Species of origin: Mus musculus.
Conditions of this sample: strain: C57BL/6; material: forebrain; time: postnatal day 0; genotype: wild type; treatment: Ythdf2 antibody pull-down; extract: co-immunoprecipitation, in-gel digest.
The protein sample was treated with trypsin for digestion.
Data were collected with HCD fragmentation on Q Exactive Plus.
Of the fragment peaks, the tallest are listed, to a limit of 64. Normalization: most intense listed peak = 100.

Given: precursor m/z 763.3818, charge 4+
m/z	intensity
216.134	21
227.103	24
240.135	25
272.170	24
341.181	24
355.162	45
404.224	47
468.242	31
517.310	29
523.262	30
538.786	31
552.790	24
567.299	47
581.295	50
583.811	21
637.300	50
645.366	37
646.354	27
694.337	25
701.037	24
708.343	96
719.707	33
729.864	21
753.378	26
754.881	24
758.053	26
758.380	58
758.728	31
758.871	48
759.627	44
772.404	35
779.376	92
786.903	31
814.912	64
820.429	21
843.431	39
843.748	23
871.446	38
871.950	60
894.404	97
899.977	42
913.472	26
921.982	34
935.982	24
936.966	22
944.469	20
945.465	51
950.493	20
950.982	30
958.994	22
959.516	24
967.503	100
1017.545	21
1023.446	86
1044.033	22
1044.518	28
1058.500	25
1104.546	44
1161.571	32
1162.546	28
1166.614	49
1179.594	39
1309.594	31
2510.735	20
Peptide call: TGTYRQLFH(+57.02)PEQLITGKEDAANNYAR
Confidence: 0.75
Identified fragments: 227.10 -> internal PE | 355.16 -> internal PEQ | 468.24 -> internal PEQL | 523.26 -> y4 | 581.30 -> b9^2+ | 637.30 -> y5 | 694.34 -> b11^2+ | 708.34 -> y6 | 719.71 -> b18^3+ | 758.05 -> b19^3+ | 758.38 -> b12^2+ | 758.87 -> p-18^4+ | 779.38 -> y7 | 814.91 -> b13^2+ | 820.43 -> b7 | 843.43 -> b22^3+ | 871.45 -> b14^2+ | 871.95 -> b14^2+ isotope | 894.40 -> y8 | 913.47 -> b15-17^2+ | 921.98 -> b15^2+ | 936.97 -> y17-17^2+ | 945.47 -> y17^2+ | 950.49 -> b16^2+ | 967.50 -> b8 | 1023.45 -> y9 | 1161.57 -> b9 | 1309.59 -> y12